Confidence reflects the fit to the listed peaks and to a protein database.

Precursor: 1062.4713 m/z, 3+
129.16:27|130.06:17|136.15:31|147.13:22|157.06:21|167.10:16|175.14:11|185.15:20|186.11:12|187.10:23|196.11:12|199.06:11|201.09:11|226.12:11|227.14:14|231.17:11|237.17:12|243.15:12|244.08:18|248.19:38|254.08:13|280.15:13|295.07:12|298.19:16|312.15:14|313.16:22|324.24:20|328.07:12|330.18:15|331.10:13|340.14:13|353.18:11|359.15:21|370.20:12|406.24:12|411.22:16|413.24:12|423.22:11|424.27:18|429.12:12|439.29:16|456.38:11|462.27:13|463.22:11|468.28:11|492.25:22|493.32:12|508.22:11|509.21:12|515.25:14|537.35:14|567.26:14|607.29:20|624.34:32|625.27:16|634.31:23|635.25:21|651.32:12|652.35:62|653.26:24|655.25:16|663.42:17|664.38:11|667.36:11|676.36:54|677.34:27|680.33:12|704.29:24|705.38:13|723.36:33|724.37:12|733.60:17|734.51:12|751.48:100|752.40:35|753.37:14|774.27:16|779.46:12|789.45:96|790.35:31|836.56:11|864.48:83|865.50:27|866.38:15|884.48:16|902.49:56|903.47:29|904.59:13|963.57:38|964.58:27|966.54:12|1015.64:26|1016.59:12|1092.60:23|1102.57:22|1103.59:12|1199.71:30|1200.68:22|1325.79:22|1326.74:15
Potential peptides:
#1 ALQDSHVIVEGGSGEGQGS(ph)PSLLLS(ph)DDETK [good]
#2 ALQDSHVIVEGGS(ph)GEGQGSPSLLLS(ph)DDETK [speculative]
Modified residues: phosphorylation on S19 and phosphorylation on S25
Molecular formula: C126H207N35O57P2
Calculated mass: 3184.3850 Da
Precursor error: +2.2 ppm
Backbone bonds with an ion: 13 of 29
Organism: Mus musculus
Interpreted peaks (first sequence):
147.13 → y1
248.19 → y2
492.25 → y4
607.29 → y5
774.27 → y6
185.15 → b2
313.16 → b3
515.25 → b5
652.35 → b6
751.48 → b7
864.48 → b8
963.57 → b9
1092.60 → b10
129.16 → y1-H2O
231.17 → y2-NH3
789.45 → y7-H3PO4
902.49 → y8-H3PO4
1015.64 → y9-H3PO4
1102.57 → y10-H3PO4
1199.71 → y11-H3PO4
167.10 → b2-H2O
411.22 → b4-NH3
634.31 → b6-H2O
624.34 → a6
653.26 → b6 isotope
752.40 → b7 isotope
790.35 → y7-H3PO4 isotope
865.50 → b8 isotope
903.47 → y8-H3PO4 isotope
964.58 → b9 isotope
1016.59 → y9-H3PO4 isotope
1103.59 → y10-H3PO4 isotope

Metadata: This one is from Mus musculus. The instrument in this experiment was Orbitrap Fusion Lumos. Fragments were measured at unit resolution, so match them within 0.5 m/z.